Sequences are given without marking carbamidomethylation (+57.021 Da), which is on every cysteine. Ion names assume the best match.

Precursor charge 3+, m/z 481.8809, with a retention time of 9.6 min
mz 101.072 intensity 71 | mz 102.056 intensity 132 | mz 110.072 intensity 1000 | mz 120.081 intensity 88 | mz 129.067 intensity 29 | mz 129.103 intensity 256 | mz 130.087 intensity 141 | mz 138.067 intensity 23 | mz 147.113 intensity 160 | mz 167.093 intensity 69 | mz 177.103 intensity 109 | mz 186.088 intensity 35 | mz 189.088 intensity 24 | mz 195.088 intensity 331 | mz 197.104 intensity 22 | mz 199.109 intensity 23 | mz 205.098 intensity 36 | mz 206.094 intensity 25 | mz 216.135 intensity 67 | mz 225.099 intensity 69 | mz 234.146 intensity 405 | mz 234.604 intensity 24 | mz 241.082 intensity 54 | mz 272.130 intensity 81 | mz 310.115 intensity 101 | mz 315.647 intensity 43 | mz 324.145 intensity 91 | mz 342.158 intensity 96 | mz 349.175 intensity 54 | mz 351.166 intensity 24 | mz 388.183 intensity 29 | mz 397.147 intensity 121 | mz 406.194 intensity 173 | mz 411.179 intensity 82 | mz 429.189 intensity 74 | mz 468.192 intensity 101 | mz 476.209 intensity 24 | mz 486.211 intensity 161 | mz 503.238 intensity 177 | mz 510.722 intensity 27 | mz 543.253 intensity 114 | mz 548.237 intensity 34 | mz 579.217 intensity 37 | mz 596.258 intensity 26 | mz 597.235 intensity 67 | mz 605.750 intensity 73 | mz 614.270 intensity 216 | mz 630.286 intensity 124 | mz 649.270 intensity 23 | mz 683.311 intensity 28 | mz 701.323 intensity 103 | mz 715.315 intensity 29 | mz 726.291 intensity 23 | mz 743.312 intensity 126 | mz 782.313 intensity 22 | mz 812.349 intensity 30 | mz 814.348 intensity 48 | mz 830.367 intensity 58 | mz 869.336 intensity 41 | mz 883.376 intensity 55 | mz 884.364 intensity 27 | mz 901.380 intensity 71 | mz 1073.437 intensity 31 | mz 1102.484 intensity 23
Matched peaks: imm Q = 101.072, imm E = 102.056, imm H = 110.072, imm F = 120.081, y1-H2O = 129.103, y1-NH3 = 130.087, y1 = 147.113, a2 = 167.093, GF-CO internal = 177.103, GQ internal = 186.088, b2 = 195.088, SH-CO internal = 197.104, GF internal = 205.098, b4-H2O++ = 206.094, y2-H2O = 216.135, SH internal = 225.099, y2 = 234.146, b5-H2O++ = 234.604, y5++ = 272.130, HGN[+0.9840] internal = 310.115, y6++ = 315.647, b3-H2O = 324.145, b3 = 342.158, y3 = 349.175, y7++ = 351.166, y4-H2O = 388.183, SHGN[+0.9840] internal = 397.147, y4 = 406.194, b4-H2O = 411.179, b4 = 429.189, parent-NH3+++ = 476.209, b5 = 486.211, b10-H2O++ = 510.722, y5 = 543.253, b11++ = 548.237, b6-H2O = 596.258, b12++ = 605.750, b6 = 614.270, y6 = 630.286, b13++ = 649.270, y7-H2O = 683.311, y7 = 701.323, a7 = 715.315, b7-NH3 = 726.291, b7 = 743.312, y8-H2O = 812.349, b8 = 814.348, y8 = 830.367, b9-H2O = 883.376, b9-NH3 = 884.364, b9 = 901.380, y11 = 1102.484
Proposed peptide: HGFSGQEASHGN[+0.9840]SK
Assignment confidence: confident, 99%
Alternatives: none
Modifications: deamidation on N12
Elemental formula: C59H86N20O23
Intensity explained: 90%
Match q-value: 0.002
Precursor neutral mass: 1442.621 Da

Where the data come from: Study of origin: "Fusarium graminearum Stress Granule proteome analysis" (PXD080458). Sample source (organism): Fusarium graminearum. Sample conditions: extract: stress granule-enriched fraction. The digest was prepared with trypsin. Recorded on Q Exactive.